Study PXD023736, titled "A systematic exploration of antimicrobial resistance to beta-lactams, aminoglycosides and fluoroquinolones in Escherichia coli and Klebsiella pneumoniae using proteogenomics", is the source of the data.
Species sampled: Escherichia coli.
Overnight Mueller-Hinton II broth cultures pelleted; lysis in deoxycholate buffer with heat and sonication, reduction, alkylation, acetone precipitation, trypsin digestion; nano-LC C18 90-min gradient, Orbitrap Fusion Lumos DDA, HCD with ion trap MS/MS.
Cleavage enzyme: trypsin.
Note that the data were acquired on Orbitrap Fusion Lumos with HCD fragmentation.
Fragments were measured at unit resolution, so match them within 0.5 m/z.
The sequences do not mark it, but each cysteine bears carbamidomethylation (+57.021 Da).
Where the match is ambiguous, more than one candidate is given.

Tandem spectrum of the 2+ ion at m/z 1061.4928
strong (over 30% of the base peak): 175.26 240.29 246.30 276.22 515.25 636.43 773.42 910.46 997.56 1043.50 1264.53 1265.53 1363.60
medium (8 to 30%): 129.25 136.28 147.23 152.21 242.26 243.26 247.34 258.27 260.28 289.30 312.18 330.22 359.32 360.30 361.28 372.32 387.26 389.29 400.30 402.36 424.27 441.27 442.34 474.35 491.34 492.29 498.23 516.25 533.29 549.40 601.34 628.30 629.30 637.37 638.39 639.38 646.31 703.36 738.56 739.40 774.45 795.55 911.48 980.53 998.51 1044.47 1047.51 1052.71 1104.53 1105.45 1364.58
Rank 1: EQCDLLVCGHHHSFINR
Reliability: near certain, 99%
Formula: C89H136N30O27S2
Monoisotopic mass: 2120.9633 Da
Matched intensity: 41%
Bond coverage: 13 of 16
Protein match: Universal stress protein D (uspD, P67090)
Species: Escherichia coli
Residues whose order the peaks leave open: E1-D4
Peaks accounted for: y1 175.26 | y2 289.30 | y3 402.36 | b4-18 or y8-18(2+) 515.25 | b4 533.29 | y4 549.40 | b5-18 628.30 | y5 636.43 | y5 isotope 637.37 | b5 646.31 | y6 773.42 | y6 isotope 774.45 | y13(2+) 795.55 | y7 910.46 | y7 isotope 911.48 | y8 1047.51 | precursor-18(2+) 1052.71 | y9 1104.53 | y9 isotope 1105.45 | y10 1264.53 | y10 isotope 1265.53 | y11 1363.60 | y11 isotope 1364.58